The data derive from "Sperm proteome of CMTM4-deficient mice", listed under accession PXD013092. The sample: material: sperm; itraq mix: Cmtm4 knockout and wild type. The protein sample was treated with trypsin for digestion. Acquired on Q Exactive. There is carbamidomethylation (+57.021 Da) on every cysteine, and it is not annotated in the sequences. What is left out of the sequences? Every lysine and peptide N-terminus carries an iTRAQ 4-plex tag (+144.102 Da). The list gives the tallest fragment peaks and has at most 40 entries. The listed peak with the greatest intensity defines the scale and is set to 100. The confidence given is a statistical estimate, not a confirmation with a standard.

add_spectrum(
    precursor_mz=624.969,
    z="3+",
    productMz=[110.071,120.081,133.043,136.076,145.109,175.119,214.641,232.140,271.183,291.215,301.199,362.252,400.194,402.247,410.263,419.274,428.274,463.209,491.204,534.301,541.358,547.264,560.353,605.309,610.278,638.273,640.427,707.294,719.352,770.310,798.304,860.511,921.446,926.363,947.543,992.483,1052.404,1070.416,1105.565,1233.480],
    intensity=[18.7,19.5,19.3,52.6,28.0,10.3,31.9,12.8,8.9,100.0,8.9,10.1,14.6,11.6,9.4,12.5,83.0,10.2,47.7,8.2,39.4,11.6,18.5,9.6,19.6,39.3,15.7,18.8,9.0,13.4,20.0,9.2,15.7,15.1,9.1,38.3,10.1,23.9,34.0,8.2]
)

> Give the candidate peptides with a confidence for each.
1. EGCFCQSGYVLHK | 99%

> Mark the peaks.
mz,ion
291.215,y(1)
428.274,y(2)
214.641,y(2)²⁺
541.358,y(3)
271.183,y(3)²⁺
640.427,y(4)
402.247,y(5)²⁺
860.511,y(6)
947.543,y(7)
491.204,b(3)
638.273,b(4)
798.304,b(5)
926.363,b(6)
1070.416,b(8)
1233.480,b(9)
410.263,y(2)-H2O
1052.404,b(8)-H2O
463.209,a(3)
610.278,a(4)
770.310,a(5)
110.071,H immonium
120.081,F immonium
133.043,C(cam) immonium
136.076,Y immonium
145.109,whole tag

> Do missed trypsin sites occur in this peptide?
None were missed.

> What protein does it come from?
Zonadhesin (Zan, E9PWQ7), residues 4705 to 4717.